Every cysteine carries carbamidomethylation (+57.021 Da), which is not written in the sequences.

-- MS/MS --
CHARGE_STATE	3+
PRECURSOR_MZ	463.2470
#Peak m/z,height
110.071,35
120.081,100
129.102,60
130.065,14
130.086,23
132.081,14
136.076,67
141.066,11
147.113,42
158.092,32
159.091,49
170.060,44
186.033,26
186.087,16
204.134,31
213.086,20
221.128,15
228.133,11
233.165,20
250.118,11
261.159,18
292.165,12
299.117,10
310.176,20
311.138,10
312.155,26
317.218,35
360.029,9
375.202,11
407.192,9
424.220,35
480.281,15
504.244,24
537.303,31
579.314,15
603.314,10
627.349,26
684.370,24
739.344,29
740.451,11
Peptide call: KYPDVTFLNYK - very strong
Mods: none
Elemental formula: C67H98N14O18
Calculated mass: 1386.7184 Da
Share of listed intensity explained: 48%
Cleavages seen: 8 of 10
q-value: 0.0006
Fragment assignments: 147.113 = y1; 310.176 = y2; 424.220 = y3; 537.303 = y4; 684.370 = y5; 292.165 = b2; 504.244 = b4; 603.314 = b5; 129.102 = y1-H2O; 130.086 = y1-NH3; 407.192 = y3-NH3; 312.155 = int PDV; 375.202 = int FLN; 120.081 = F immonium; 136.076 = Y immonium

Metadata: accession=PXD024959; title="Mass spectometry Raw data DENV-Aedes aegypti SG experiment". The study covers Aedes aegypti and Dengue virus. DENV2 virions grown in C6/36 cells, sucrose-gradient purified, incubated 1 h at 30 °C with or without salivary gland extract, re-purified, heat inactivated, precipitated, trypsin digested; LC-MS/MS on Orbitrap; Mascot/Scaffold search. For digestion, trypsin was used.